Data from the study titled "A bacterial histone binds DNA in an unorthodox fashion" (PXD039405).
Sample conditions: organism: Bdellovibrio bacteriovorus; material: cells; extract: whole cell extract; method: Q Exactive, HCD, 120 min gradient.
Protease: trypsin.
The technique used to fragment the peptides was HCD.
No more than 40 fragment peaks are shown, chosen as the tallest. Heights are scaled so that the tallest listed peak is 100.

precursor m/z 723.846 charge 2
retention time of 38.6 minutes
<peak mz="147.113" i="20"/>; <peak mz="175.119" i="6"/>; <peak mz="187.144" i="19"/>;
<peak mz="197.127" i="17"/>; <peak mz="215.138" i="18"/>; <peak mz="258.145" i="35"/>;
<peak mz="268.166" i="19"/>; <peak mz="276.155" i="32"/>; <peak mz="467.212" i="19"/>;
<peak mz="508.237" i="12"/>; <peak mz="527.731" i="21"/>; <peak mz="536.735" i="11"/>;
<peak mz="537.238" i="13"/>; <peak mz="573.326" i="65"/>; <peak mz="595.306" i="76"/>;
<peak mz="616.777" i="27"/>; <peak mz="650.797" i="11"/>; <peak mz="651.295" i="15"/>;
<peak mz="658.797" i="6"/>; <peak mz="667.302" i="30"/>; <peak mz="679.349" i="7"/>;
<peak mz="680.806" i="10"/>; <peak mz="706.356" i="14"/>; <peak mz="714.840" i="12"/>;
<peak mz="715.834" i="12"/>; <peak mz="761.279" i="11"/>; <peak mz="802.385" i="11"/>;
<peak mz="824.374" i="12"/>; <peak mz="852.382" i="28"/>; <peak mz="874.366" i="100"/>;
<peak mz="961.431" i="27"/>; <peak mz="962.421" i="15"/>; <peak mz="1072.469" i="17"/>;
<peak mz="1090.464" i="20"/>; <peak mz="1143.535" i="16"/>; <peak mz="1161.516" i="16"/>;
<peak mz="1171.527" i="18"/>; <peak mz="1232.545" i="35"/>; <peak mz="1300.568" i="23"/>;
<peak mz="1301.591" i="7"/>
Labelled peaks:
ion	m/z
y1	147.113
a2	187.144
b2-H2O	197.127
b2	215.138
y2-H2O	258.145
b3-H2O	268.166
y2	276.155
b5	508.237
b10-H2O++	527.731
b10++	536.735
y9-NH3++	537.238
y5	573.326
y11++	616.777
b12++	650.797
b12++ M+1	651.295
y12-NH3++	658.797
y12++	667.302
precursor-H2O++	714.840
y7	802.385
b8	874.366
b10	1072.469
y9	1090.464
a11	1143.535
y10	1161.516
b11	1171.527
y11	1232.545
b12	1300.568
Ranking:
  ITAAEHNDPTVEK, carrying a sodium ion in place of a proton (+21.982 Da) at an undetermined site	90%
From protein: NADH-quinone oxidoreductase subunit I (nuoI, Q6MIR9)
Protein's organism: Bdellovibrio bacteriovorus